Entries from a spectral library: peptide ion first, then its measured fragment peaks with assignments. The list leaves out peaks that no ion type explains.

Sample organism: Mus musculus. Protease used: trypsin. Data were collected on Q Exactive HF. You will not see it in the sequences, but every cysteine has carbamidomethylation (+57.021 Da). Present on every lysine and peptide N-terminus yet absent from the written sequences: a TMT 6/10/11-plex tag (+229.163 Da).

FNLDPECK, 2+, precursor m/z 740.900
102.06[3%] [immonium E]|120.08[6%] [immonium F]|199.11[3%] [internal PE-CO]|200.14[1%] [internal NL-CO]|227.10[4%] [internal PE]|
228.13[3%] [internal NL]|230.17[100%] [cleaved tag]|349.24[13%] [a1]|376.28[19%] [y1]|377.24[19%] [b1]|
387.13[3%] [internal PEC]|463.29[7%] [a2]|491.28[28%] [b2]|536.31[19%] [y2]|576.37[10%] [a3]|
604.37[10%] [b3]|665.35[6%] [y3]|702.37[3%] [b4-NH3]|719.39[60%] [b4]|762.40[80%] [y4]|
877.43[3%] [y5]|945.49[3%] [b6]|990.51[1%] [y6]
ID confidence: 0.99